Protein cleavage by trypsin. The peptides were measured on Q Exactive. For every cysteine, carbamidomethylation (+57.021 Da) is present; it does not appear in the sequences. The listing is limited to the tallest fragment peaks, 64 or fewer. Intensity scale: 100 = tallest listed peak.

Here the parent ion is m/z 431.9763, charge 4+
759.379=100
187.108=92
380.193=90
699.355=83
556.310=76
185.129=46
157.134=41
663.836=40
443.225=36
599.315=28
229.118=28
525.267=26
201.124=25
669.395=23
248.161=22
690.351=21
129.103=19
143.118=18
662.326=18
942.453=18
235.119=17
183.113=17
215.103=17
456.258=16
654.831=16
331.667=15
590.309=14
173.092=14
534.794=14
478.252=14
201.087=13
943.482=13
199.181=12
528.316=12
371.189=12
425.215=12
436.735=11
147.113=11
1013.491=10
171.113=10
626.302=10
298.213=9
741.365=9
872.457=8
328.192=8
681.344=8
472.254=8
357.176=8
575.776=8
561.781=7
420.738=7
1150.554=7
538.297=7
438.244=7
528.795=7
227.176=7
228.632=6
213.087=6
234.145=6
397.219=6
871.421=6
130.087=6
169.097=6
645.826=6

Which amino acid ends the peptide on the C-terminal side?
Lysine, written K.

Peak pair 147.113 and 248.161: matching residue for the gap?
The residue matching the gap of 101.048 is threonine (T), residue mass 101.048.

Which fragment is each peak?
- 147.11: y1 +K
- 248.16: y2 +T
- 456.26: y4 +AH
- 228.63: y4^2+
- 420.74: y7^2+ +RLD
- 478.25: y8^2+ +D
- 534.79: y9^2+ +L
- 599.32: y10^2+ +E
- 663.84: y11^2+ +E
- 699.36: y12^2+ +A
- 229.12: b2 +LD
- 129.10: y1-18
- 130.09: y1-17
- 438.24: y4-18
- 590.31: y10-18^2+
- 654.83: y11-18^2+
- 690.35: y12-18^2+
- 662.33: b12-17^2+
- 201.12: a2

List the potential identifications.
LDVAEELDRLDAHTK
Assignment confidence: 99%
Likely also present: KAGADLIIAIPHSGFSK [z=4] - y2 234.15, b5 443.23, y5 525.27, b6 556.31, b7 669.40, y7 759.38, y8 872.46